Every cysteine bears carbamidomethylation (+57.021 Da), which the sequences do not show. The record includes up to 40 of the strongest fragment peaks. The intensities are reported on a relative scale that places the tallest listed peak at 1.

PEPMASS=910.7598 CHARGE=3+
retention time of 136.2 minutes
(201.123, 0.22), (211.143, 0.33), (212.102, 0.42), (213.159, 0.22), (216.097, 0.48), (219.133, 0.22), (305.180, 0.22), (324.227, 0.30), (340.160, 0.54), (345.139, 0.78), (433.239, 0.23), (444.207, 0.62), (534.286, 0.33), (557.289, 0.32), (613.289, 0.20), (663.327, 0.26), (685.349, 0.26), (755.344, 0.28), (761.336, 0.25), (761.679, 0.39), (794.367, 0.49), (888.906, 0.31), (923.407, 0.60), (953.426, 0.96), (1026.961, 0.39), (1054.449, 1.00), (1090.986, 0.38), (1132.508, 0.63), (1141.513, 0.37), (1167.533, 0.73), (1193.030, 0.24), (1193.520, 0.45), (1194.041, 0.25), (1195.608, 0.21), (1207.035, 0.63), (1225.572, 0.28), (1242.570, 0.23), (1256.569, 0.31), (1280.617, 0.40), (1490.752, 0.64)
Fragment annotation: 219.133: y2 +LS, 888.906: b17 2+, 953.426: b18 2+ +E, 1026.961: b19 2+ +F, 1090.986: b20 2+ +Q, 1141.513: b21 2+ +T, 1207.035: b22 2+ +M, 1256.569: b23 2+ +V, 201.123: y2-H2O, 1132.508: b21-H2O 2+, 345.139: int. SAAD
Sequences that fit:
  RFISAADDDSDGRIGAEEFQTMVLS (prob. 0.90)
Error: -1.0 ppm | Share of listed intensity explained: 32% | Protein: Parvalbumin (pvalb9, A0A671W1T1) | Protein positions: 85-109 | Order taken from the database: R1-E17, L24-S25

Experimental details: The sample material stems from Sparus aurata. The sample: material: skin mucus; treatment: hypoxia. Digested with trypsin. Acquisition was done on Q Exactive.